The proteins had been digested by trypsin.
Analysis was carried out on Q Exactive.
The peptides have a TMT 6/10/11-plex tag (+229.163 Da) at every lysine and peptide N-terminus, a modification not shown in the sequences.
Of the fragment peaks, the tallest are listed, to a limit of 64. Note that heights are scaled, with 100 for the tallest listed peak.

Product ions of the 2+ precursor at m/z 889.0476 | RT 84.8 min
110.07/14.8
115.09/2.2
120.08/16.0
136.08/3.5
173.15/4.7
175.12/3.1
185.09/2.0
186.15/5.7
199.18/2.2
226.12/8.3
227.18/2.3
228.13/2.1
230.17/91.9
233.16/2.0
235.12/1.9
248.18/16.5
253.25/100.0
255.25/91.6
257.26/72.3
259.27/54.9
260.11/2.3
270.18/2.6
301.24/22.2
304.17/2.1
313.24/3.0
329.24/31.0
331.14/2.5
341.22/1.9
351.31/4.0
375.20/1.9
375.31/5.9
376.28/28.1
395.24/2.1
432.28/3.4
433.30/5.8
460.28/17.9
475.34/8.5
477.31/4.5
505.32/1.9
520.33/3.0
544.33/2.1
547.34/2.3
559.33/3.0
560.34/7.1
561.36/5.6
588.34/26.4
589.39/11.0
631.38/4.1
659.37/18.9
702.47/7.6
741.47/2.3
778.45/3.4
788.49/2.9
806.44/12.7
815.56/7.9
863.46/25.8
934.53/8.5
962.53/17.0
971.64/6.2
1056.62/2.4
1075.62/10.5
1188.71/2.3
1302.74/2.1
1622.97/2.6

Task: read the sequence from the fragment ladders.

The precursor m/z of 889.0476 at charge 2+ translates to a neutral mass of 1776.081 Da.

Series: y; read from: C-terminus; start: water plus a proton (19.018):
y1 376.28: +357.26 = K(+229.16)
y2 475.34: +99.06 = V
y3 589.39: +114.05 = N
y4 702.47: +113.08 = L/I
y5 815.56: +113.09 = L/I
y7 971.64: +156.08 = a gap that could be G + V
From the final y ion to the whole peptide (MH+): 805.45 = a gap (residues unknown)

Stepping through the b ions from the N-terminus, beginning from a proton (1.007):
b1 329.24: +328.23 = V with the terminal +229.16
b2 460.28: +131.04 = M
b3 588.34: +128.06 = Q
b4 659.37: +71.03 = A
b5 806.44: +147.07 = F
b6 863.46: +57.02 = G
b7 962.53: +99.07 = V
b8 1075.62: +113.09 = L/I
b9 1188.71: +113.09 = L/I
b10 1302.74: +114.03 = N
Last b -> MH+ - H2O (whole peptide): 456.34 = a gap that could be K(+229.16) + V

The peptide comes out as VMQAFGVLLNVK, calculated mass 1776.074 Da. Note that the steps do not separate L from I.

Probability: 99%
Peak assignments: 230.17 is whole tag, 329.24 is b1+, 376.28 is y1+, 588.34 is b3+, 863.46 is b6+, 301.24 is a1+, 659.37 is b4+, 460.28 is b2+, 962.53 is b7+, 120.08 is Imm-F, 806.44 is b5+, 589.39 is y3+, 1075.62 is b8+, 934.53 is a7+, 475.34 is y2+, 815.56 is y5+, 702.47 is y4+, 560.34 is a3+, 971.64 is y7+, 631.38 is a4+, 778.45 is a5+, 432.28 is a2+, 270.18 is int. GVL, 331.14 is int. MQA, 1188.71 is b9+, 1302.74 is b10+, 304.17 is int. FGV, 341.22 is int. LLN, 375.20 is int. AFGV